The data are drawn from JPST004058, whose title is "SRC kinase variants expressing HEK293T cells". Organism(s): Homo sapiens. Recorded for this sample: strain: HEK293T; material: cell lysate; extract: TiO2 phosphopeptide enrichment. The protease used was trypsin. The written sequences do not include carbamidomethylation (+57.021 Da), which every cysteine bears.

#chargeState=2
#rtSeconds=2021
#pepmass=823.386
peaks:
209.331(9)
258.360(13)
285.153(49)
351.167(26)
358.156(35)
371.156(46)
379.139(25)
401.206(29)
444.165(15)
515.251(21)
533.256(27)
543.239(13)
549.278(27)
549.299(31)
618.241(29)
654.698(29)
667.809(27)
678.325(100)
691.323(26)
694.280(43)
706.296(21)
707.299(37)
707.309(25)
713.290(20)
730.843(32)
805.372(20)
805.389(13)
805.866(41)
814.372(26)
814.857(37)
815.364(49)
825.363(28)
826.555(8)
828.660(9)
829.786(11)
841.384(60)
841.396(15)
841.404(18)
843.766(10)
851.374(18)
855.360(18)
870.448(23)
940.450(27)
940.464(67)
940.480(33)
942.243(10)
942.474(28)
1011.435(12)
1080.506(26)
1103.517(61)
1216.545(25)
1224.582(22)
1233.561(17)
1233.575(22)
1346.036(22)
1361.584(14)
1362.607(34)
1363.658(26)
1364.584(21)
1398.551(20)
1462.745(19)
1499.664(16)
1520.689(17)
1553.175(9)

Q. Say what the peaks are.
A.
b3 285.153
y3-NH3 401.206
b5 543.239
y4 549.278
y5 678.325
b6 706.296
y11^2 730.843
b7 805.372
precursor-H2O^2 814.372
precursor-NH3^2 814.857
precursor-NH3^2+i 815.364
y6 841.384
y7 940.450
y8 1103.517
y10 1361.584
b12 1499.664

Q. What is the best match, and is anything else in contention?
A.
1. NAVEEYVYEMRDK (prob. 0.99)

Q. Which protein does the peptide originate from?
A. Heat shock 70 kDa protein 4 (HSPA4, P34932), residues 619 to 631.

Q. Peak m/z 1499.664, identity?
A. The ion b12 gives the peak at m/z 1499.664; it corresponds to the first 12 residues (NAVEEYVYEMRD), charge 1+.

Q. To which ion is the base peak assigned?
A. Peak at m/z 678.325, assigned y5: the last 5 residues (EMRDK), charge 1+.

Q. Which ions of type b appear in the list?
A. b3, b5, b6, b7 and b12.